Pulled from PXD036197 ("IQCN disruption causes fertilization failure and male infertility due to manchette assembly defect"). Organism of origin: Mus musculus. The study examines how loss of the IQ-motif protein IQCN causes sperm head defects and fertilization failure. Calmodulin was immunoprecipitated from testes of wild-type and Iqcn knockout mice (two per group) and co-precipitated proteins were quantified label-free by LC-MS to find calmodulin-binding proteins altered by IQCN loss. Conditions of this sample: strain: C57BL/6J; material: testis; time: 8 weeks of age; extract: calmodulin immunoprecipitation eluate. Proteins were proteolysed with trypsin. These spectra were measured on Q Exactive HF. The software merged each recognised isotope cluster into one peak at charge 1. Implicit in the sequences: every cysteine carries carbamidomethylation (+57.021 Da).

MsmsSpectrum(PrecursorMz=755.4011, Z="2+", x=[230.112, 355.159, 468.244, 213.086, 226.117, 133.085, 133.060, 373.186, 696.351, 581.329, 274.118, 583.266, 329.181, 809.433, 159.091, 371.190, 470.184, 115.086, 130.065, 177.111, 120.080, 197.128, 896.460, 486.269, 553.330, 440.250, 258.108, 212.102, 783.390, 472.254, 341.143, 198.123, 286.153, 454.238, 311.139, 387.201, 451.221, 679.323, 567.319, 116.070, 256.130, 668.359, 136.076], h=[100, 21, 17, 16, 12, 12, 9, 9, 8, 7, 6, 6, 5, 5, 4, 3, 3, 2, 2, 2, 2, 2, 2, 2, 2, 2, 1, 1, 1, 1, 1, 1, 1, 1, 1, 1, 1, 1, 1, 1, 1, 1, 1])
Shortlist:
#1 LDPQELLSWVVPN - 99%
Mods: none
Error: +0.1 ppm
Bonds covered: 7 of 12
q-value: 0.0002
Source protein: Reticulocalbin-2 (Rcn2, Q8BP92)
Protein positions: 250-262
Organism: Mus musculus
Order not shown by the fragments: L1-E5, W9-V10
Peak identities:
| m/z | ion |
|---|---|
| 133.06 | y1 |
| 159.09 | imm W |
| 197.13 | internal-VP |
| 198.12 | internal-PQ-CO |
| 212.10 | y2-H2O |
| 213.09 | y2-NH3 |
| 226.12 | internal-PQ |
| 230.11 | y2 |
| 258.11 | internal-QE |
| 274.12 | internal-SW |
| 286.15 | internal-WV |
| 329.18 | y3 |
| 341.14 | internal-DPQ |
| 355.16 | internal-PQE |
| 371.19 | internal-QEL |
| 373.19 | internal-SWV |
| 387.20 | internal-LSW |
| 468.24 | internal-PQEL |
| 470.18 | internal-DPQE |
| 472.25 | internal-SWVV |
| 486.27 | internal-LSWV |
| 581.33 | internal-PQELL |
| 583.27 | b5 |
| 668.36 | a6 |
| 679.32 | b6-NH3 |
| 696.35 | b6 |
| 809.43 | b7 |
| 896.46 | b8 |